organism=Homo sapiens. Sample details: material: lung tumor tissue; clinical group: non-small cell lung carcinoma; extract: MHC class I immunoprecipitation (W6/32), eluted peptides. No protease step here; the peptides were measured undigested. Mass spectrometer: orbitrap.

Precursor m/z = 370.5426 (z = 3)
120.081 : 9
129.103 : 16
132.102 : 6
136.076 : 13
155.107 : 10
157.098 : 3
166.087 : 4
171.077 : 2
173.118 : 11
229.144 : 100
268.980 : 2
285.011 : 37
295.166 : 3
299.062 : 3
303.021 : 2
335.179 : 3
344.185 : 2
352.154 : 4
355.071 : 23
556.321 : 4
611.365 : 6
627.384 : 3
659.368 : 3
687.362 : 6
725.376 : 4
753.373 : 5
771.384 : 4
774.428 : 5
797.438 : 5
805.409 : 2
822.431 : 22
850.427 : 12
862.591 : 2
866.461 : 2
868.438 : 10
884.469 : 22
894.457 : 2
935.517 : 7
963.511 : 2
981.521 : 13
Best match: KPSSRKMYL
Match confidence: very high
Modifications: none
Molecular formula: C49H84N14O13S
Theoretical neutral mass: 1108.6063 Da
Intensity explained: 18%
Cleavages seen: 6 of 8
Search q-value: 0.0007
Taxon: Homo sapiens
Measured neutral mass: 1108.606 Da
Peak identities:
120.081 : 9 "none"
129.103 : 16 "none"
132.102 : 6 "y1"
136.076 : 13 "Imm-Y"
155.107 : 10 "none"
157.098 : 3 "b3^2+"
166.087 : 4 "none"
171.077 : 2 "none"
173.118 : 11 "none"
229.144 : 100 "none"
268.980 : 2 "none"
285.011 : 37 "none"
295.166 : 3 "y2"
299.062 : 3 "none"
303.021 : 2 "none"
335.179 : 3 "none"
344.185 : 2 "none"
352.154 : 4 "none"
355.071 : 23 "none"
556.321 : 4 "b5"
611.365 : 6 "none"
627.384 : 3 "none"
659.368 : 3 "none"
687.362 : 6 "none"
725.376 : 4 "none"
753.373 : 5 "none"
771.384 : 4 "none"
774.428 : 5 "none"
797.438 : 5 "y6"
805.409 : 2 "none"
822.431 : 22 "none"
850.427 : 12 "none"
862.591 : 2 "none"
866.461 : 2 "y7-H2O"
868.438 : 10 "none"
884.469 : 22 "y7"
894.457 : 2 "none"
935.517 : 7 "none"
963.511 : 2 "y8-H2O"
981.521 : 13 "y8"